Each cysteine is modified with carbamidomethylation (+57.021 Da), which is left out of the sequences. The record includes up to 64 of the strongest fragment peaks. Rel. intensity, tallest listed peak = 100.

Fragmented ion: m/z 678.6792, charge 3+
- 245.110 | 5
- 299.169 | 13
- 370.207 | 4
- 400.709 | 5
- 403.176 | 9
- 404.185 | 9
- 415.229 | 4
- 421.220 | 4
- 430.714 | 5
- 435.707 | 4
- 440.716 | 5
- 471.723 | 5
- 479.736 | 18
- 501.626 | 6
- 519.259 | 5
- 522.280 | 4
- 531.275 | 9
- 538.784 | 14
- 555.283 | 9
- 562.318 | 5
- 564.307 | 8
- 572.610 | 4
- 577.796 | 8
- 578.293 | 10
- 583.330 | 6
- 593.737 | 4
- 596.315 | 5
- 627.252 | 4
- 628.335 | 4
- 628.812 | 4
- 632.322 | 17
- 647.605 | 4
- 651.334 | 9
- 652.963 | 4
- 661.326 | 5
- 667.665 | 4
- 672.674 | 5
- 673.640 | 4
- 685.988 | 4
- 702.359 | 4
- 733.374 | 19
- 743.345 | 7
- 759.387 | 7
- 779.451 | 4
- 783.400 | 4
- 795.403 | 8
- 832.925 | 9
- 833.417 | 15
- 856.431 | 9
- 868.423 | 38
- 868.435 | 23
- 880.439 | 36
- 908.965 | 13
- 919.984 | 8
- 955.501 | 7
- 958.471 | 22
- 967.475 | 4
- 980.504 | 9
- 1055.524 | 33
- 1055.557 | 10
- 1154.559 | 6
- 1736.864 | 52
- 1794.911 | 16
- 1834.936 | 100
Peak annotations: 299.169 is b3 | 370.207 is b4 | 403.176 is y4 | 440.716 is y8 2+ | 479.736 is b9 2+ | 519.259 is b10-H2O 2+ | 531.275 is y5 | 538.784 is y10 2+ | 577.796 is b11 2+ | 578.293 is b11 2+ isotope | 583.330 is b6 | 632.322 is y6 | 651.334 is b12 2+ | 672.674 is precursor-H2O 3+ | 733.374 is y7 | 795.403 is b8 | 832.925 is y15 2+ | 856.431 is b16-NH3 2+ | 868.435 is y16 2+ | 880.439 is y8 | 908.965 is y17-H2O 2+ | 958.471 is b9 | 1055.524 is b10 | 1834.936 is y17
Possible identities:
1) AQVAGRPDYPVFTTKPATD [very high]
Mods: none | Formula: C91H140N24O29 | Calculated monoisotopic mass: 2033.0218 Da | Bonds covered: 12 of 18 | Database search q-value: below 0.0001 | Organism: Caulobacter vibrioides

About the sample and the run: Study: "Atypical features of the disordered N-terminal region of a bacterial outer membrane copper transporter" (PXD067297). The biological material was derived from Caulobacter vibrioides NA1000. Recorded for this sample: strain: NA1000; medium: PYE. Proteolysis was carried out with trypsin. Spectrometer: timsTOF Pro.